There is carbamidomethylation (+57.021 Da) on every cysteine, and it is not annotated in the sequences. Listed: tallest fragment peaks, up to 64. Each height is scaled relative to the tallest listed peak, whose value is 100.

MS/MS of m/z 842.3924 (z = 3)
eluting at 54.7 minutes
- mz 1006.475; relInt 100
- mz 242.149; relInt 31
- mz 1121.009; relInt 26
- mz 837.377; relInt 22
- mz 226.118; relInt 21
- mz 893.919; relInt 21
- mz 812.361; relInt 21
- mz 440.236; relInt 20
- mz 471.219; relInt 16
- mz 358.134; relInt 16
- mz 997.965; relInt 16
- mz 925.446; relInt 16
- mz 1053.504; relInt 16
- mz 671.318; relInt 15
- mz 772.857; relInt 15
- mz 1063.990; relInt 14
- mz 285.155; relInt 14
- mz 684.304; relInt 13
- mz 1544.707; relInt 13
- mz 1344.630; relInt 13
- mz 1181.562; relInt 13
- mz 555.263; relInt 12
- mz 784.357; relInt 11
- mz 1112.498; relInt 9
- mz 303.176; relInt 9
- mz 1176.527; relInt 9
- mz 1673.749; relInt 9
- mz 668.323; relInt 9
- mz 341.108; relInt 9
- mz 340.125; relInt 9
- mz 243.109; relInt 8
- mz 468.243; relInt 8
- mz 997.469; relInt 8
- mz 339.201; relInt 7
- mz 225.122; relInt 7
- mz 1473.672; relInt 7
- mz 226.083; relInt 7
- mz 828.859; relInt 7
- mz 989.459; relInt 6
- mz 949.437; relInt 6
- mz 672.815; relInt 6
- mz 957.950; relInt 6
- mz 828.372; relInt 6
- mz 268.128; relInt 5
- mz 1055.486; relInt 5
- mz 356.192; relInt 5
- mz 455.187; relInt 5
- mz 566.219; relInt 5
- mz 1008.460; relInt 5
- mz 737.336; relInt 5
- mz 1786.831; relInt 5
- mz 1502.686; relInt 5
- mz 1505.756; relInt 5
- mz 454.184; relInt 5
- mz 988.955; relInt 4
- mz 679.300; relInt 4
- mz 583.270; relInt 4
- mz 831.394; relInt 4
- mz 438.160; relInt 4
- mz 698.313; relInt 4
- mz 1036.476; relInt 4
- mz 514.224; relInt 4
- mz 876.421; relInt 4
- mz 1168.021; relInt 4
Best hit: (+43.01)-LQNDPQLEAEYQQLQEDHQR
Reliability: 0.99
PTMs: carbamylation on the N-terminus; Source protein: Periplakin (PPL, O60437)
Annotated peaks:
- mz 1006.475; relInt 100; ann y16++
- mz 242.149; relInt 31; ann int(QL)
- mz 1121.009; relInt 26; ann y18++
- mz 837.377; relInt 22; ann y13++
- mz 226.118; relInt 21; ann int(PQ)
- mz 893.919; relInt 21; ann y14++
- mz 812.361; relInt 21; ann y6+
- mz 440.236; relInt 20; ann y3+
- mz 471.219; relInt 16; ann ?
- mz 358.134; relInt 16; ann int(QND)
- mz 997.965; relInt 16; ann y16-NH3++
- mz 925.446; relInt 16; ann y7+
- mz 1053.504; relInt 16; ann y8+
- mz 671.318; relInt 15; ann ?
- mz 772.857; relInt 15; ann y12++
- mz 1063.990; relInt 14; ann y17++
- mz 285.155; relInt 14; ann b2+
- mz 684.304; relInt 13; ann y5+
- mz 1544.707; relInt 13; ann y12+
- mz 1344.630; relInt 13; ann ?
- mz 1181.562; relInt 13; ann ?
- mz 555.263; relInt 12; ann y4+
- mz 784.357; relInt 11; ann ?
- mz 1112.498; relInt 9; ann y18-NH3++
- mz 303.176; relInt 9; ann y2+
- mz 1176.527; relInt 9; ann y19-NH3++
- mz 1673.749; relInt 9; ann y13+
- mz 668.323; relInt 9; ann int(PQLEAE)
- mz 341.108; relInt 9; ann ?
- mz 340.125; relInt 9; ann ?
- mz 243.109; relInt 8; ann int(QN)
- mz 468.243; relInt 8; ann int(PQLE)
- mz 997.469; relInt 8; ann y16-H2O++
- mz 339.201; relInt 7; ann int(PQL)
- mz 225.122; relInt 7; ann ?
- mz 1473.672; relInt 7; ann y11+
- mz 226.083; relInt 7; ann ?
- mz 828.859; relInt 7; ann y13-NH3++
- mz 989.459; relInt 6; ann ?
- mz 949.437; relInt 6; ann y15-NH3++
- mz 672.815; relInt 6; ann y10++
- mz 957.950; relInt 6; ann y15++
- mz 828.372; relInt 6; ann y13-H2O++
- mz 268.128; relInt 5; ann b2-NH3+
- mz 1055.486; relInt 5; ann ?
- mz 356.192; relInt 5; ann ?
- mz 455.187; relInt 5; ann int(QNDP)
- mz 566.219; relInt 5; ann ?
- mz 1008.460; relInt 5; ann ?
- mz 737.336; relInt 5; ann y11++
- mz 1786.831; relInt 5; ann y14+
- mz 1502.686; relInt 5; ann ?
- mz 1505.756; relInt 5; ann ?
- mz 454.184; relInt 5; ann ?
- mz 988.955; relInt 4; ann ?
- mz 679.300; relInt 4; ann ?
- mz 583.270; relInt 4; ann ?
- mz 831.394; relInt 4; ann ?
- mz 438.160; relInt 4; ann ?
- mz 698.313; relInt 4; ann ?
- mz 1036.476; relInt 4; ann y8-NH3+
- mz 514.224; relInt 4; ann b4+
- mz 876.421; relInt 4; ann ?
- mz 1168.021; relInt 4; ann ?

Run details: Sample source (organism): Homo sapiens. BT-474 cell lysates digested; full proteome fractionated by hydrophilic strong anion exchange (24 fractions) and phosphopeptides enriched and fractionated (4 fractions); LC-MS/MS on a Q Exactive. Recorded for this sample: strain: BT-474; material: cultured breast cancer cells; extract: full proteome, hydrophilic strong anion exchange fractionation; fraction: 21. Proteolysis was carried out with trypsin. The fragments were produced by HCD.